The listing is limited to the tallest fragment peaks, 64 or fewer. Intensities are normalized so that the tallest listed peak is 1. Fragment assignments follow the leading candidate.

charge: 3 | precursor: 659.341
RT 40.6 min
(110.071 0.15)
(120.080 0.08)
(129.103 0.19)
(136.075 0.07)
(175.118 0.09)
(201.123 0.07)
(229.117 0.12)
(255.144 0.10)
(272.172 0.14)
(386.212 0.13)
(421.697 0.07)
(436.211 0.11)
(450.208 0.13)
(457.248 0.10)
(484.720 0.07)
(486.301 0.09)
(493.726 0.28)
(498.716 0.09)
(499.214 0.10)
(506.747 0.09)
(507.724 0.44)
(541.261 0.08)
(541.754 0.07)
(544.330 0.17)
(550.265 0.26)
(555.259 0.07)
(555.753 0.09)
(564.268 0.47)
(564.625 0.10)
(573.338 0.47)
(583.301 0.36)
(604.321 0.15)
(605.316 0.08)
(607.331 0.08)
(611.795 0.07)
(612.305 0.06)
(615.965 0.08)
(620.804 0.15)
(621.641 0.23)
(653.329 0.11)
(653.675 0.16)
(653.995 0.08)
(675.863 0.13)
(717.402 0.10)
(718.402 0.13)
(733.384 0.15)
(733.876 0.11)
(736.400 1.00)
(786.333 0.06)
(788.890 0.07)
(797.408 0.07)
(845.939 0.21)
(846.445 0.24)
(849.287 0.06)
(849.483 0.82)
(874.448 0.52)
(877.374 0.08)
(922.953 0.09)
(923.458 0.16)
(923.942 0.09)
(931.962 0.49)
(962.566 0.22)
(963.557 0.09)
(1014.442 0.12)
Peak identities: 175.118: y1, 272.172: y2, 486.301: y4, 573.338: y5, 736.400: y6, 849.483: y7, 962.566: y8, 607.331: y10^2+, 675.863: y11^2+, 733.384: y12^2+, 797.408: y13^2+, 845.939: y14^2+, 874.448: y15^2+, 583.301: y15^3+, 931.962: y16^2+, 621.641: y16^3+, 229.117: b2, 877.374: b8, 1014.442: b9, 507.724: b9^2+, 564.268: b10^2+, 620.804: b11^2+, 255.144: y2-NH3, 718.402: y6-H2O, 788.890: y13-NH3^2+, 922.953: y16-H2O^2+, 923.458: y16-NH3^2+, 498.716: b9-H2O^2+, 499.214: b9-NH3^2+, 555.259: b10-H2O^2+, 555.753: b10-NH3^2+, 611.795: b11-H2O^2+, 612.305: b11-NH3^2+, 201.123: a2, 653.329: prec-H2O^3+, 653.675: prec-NH3^3+, 110.071: H immonium, 136.075: Y immonium, 846.445: y14^2+ M+1
Possible peptides:
- LN(+0.98)GPQDHNHLLYSTIPR (very strong, 99%)
PTMs: deamidation on N2; Calculated monoisotopic mass: 1974.9912 Da; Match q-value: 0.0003; Precursor neutral mass: 1975.001 Da

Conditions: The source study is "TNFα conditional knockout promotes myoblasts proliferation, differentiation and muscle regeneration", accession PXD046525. This sample is of Mus musculus origin. The study asks how loss of TNFα in muscle affects myoblast differentiation and which proteins in the TNFα pathway change. Primary myoblasts from floxed control and TNFα conditional knockout mice were differentiated for 2 days, and their nuclear and cytoplasmic proteins were profiled separately. The sample: material: primary myoblasts; genotype: floxed control (Tnf flox); time: 2 days differentiation; extract: cytoplasmic protein fraction. Digestion was done with trypsin. The mass spectrometer used was Orbitrap Exploris 480, with HCD as the fragmentation method.